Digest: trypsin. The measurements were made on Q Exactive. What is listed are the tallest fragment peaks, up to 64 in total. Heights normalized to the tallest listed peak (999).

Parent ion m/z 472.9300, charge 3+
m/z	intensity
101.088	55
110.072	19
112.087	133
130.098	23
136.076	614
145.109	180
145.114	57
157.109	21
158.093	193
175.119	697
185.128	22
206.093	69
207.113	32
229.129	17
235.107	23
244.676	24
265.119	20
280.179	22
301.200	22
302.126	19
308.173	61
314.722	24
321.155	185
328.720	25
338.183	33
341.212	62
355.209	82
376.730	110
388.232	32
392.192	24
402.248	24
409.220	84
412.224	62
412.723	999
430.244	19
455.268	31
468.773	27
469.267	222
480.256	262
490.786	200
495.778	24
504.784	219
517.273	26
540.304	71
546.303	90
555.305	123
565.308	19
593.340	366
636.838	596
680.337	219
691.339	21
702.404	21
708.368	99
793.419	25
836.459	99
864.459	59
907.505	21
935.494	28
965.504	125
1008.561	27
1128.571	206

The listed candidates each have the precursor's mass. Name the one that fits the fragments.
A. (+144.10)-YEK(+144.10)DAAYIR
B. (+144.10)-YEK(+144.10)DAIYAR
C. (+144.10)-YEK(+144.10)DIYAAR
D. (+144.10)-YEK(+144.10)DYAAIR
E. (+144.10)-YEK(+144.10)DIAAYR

E fits best. Series b and y, matched ions: 8 for A, 11 for B, 10 for C, 8 for D and 15 for E.

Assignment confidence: 99%
Identified fragments:
112.087  imm(R-NH3)
136.076  imm(Y)
145.109  cleaved tag
157.109  y1-H2O
158.093  y1-NH3
175.119  y1
185.128  internal-IA
207.113  internal-AY-CO
235.107  internal-AY
280.179  a1
308.173  b1
321.155  y2-NH3
338.183  y2
355.209  b3++
388.232  internal-K(+144.10)D
392.192  y3-NH3
402.248  internal-EK(+144.10)
409.220  y3
412.723  b4++
469.267  b5++
480.256  y4
490.786  y7++
495.778  b6-H2O++
504.784  b6++
517.273  internal-EK(+144.10)D
540.304  b7++
546.303  y8-H2O++
555.305  y8++
593.340  y5
691.339  y6-NH3
708.368  y6
1008.561  b6